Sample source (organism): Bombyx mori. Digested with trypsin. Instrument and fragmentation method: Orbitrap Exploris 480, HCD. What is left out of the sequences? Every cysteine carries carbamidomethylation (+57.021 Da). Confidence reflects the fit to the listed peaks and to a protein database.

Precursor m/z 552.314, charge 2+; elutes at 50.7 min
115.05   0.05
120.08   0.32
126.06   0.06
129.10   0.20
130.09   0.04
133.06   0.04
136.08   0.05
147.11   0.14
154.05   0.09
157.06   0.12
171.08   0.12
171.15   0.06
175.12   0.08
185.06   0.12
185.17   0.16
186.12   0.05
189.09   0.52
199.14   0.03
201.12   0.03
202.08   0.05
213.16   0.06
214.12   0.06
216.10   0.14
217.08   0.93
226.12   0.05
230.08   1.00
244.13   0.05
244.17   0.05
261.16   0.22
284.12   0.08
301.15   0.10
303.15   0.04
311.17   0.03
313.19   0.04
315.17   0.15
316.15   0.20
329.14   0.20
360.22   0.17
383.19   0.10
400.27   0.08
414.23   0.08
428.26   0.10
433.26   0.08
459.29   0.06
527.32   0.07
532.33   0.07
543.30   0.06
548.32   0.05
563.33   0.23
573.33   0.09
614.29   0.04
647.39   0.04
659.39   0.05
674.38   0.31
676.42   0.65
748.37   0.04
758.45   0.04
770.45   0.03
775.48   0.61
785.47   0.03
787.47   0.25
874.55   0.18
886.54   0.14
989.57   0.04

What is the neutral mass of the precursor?
Result 1102.613 Da; calc: (m/z − 1.00728) × 2.

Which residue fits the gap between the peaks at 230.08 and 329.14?
Gap 99.06: valine (V), residue mass 99.07.

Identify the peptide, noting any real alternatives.
NN(+0.98)VVLYRPK
Match confidence: 90%
Other candidates: N(+0.98)NVVLYRPK, probability 10%
These differ only in where the modification sits.

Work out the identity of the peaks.
y1-H2O = 129.10; y1-NH3 = 130.09; imm(Y) = 136.08; y1 = 147.11; a2 = 202.08; b2 = 230.08; y2 = 244.17; a3 = 301.15; b3 = 329.14; y3 = 400.27; int(LYR) = 433.26; int(VLYR) = 532.33; y4 = 563.33; y5-NH3 = 659.39; y5 = 676.42; y6-NH3 = 758.45; y6 = 775.48; y7 = 874.55; y8 = 989.57

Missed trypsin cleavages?
No.

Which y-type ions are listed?
y1, y2, y3, y4, y5, y6, y7 and y8.

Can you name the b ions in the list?
b2 and b3.

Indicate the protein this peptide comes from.
Protein disulfide-isomerase (erp57, Q587N3), residues 197 to 205.